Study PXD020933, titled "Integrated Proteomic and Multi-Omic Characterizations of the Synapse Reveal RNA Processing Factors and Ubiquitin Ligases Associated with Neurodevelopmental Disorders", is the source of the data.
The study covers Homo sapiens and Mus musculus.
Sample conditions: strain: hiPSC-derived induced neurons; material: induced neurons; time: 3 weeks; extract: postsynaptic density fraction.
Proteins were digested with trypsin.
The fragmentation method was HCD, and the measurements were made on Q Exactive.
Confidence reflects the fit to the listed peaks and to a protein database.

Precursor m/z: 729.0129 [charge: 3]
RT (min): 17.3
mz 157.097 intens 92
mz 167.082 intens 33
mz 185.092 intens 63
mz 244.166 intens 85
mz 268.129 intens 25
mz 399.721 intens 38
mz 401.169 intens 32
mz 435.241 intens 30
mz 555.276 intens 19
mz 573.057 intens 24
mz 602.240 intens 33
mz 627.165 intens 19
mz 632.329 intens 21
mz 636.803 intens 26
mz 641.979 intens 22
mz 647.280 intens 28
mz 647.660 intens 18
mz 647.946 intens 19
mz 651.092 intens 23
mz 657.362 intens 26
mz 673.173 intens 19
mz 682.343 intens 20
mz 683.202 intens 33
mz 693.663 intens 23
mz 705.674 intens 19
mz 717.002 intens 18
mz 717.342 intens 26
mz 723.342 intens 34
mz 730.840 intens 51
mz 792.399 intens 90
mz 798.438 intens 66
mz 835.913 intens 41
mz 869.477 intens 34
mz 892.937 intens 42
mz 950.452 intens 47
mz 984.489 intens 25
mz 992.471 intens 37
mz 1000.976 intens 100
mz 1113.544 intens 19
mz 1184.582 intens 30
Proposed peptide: (+26)-ASTDNSPSSKAEDAPAKEEPK, probability 0.80
What each peak is: a2 157.10, b2-H2O 167.08, b2 185.09, y2 244.17, b3-H2O 268.13, y7^2+ 399.72, b4 401.17, y8^2+ 435.24, int. PAKEE 555.28, b6 602.24, precursor-NH3^3+ 723.34, y15^2+ 792.40, y7 798.44, y16^2+ 835.91, y8 869.48, y17^2+ 892.94, y18^2+ 950.45, y19^2+ 1000.98, y10 1113.54, y11 1184.58